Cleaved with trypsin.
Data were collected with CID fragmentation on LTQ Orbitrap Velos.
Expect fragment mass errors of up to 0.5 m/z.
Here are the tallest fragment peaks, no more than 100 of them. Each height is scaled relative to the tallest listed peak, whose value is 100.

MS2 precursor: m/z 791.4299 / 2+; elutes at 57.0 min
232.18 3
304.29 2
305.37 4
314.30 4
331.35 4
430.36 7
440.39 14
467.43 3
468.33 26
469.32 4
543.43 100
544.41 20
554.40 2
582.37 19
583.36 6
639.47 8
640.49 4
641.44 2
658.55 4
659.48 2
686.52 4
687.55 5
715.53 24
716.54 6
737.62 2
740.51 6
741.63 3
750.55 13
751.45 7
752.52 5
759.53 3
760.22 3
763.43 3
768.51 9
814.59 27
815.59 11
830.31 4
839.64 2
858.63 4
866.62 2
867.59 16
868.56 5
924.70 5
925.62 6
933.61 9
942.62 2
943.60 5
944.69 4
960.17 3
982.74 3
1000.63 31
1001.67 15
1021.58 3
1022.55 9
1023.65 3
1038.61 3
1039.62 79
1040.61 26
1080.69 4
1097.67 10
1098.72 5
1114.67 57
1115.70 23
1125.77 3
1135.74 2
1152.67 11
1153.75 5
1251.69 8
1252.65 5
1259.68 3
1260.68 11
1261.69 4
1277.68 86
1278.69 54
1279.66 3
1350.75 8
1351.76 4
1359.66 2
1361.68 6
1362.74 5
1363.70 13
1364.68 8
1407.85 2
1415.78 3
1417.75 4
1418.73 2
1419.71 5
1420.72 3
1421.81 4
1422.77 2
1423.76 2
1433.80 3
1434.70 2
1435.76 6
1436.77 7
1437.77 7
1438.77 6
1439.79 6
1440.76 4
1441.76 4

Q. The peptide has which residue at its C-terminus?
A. It is arginine (R).

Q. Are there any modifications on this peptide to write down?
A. Yes, this peptide carries an iTRAQ 8-plex tag on the N-terminus.

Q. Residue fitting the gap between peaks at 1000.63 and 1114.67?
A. The step is 114.04; asparagine (N) has residue mass 114.04 and matches it.

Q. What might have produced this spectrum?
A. (itraq8)-YNGEVGDIVVGR
Confidence: high, 99%

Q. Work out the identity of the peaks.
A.
y5: 543.43
b7: 1039.62
y11: 1114.67
y10: 1000.63
y8: 814.59
b7 iso1: 1040.61
b1: 468.33
y7: 715.53
y11 iso1: 1115.70
y5 iso1: 544.41
b2: 582.37
b5: 867.59
y10 iso1: 1001.67
a1: 440.39
b4-H2O: 750.55
b8: 1152.67
y8 iso1: 815.59
y11-NH3: 1097.67
b7-NH3: 1022.55
b4: 768.51
b9: 1251.69
b3: 639.47
b10: 1350.75
y4: 430.36
a4: 740.51
b2 iso1: 583.36
y7 iso1: 716.54
y9-H2O: 925.62
y9: 943.60
b9 iso1: 1252.65
b5 iso1: 868.56
b8 iso1: 1153.75
y11-NH3 iso1: 1098.72
b6: 924.70
y6: 658.55
b10 iso1: 1351.76
y3: 331.35
y3-NH3: 314.30
y9 iso1: 944.69
b1 iso1: 469.32
y2: 232.18
b7-H2O: 1021.58
b7-NH3 iso1: 1023.65
a5: 839.64
b11: 1407.85
a2: 554.40
y6 iso1: 659.48

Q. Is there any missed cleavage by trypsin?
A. Missed cleavages: none.

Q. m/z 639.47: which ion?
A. m/z 639.47 represents b3, namely the first 3 residues (YNG), charge 1+.